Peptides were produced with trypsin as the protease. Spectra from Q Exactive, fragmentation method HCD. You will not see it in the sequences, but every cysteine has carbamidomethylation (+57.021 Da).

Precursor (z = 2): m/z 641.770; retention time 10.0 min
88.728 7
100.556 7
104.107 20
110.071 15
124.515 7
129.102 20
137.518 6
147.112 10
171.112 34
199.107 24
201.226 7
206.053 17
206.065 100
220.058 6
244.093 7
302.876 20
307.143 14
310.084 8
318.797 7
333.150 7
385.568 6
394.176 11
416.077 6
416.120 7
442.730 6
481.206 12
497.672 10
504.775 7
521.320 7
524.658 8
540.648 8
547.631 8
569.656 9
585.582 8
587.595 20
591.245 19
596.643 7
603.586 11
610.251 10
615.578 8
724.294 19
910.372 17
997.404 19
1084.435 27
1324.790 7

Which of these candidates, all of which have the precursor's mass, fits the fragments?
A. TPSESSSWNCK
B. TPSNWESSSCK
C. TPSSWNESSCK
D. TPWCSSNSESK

C, namely TPSSWNESSCK.

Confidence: almost certain
Fragment matches: 129.102: y1-H2O, 147.112: y1, 171.112: a2, 199.107: b2, 307.143: y2, 394.176: y3, 481.206: y4, 591.245: y10++, 610.251: y5, 724.294: y6, 910.372: y7, 997.404: y8, 1084.435: y9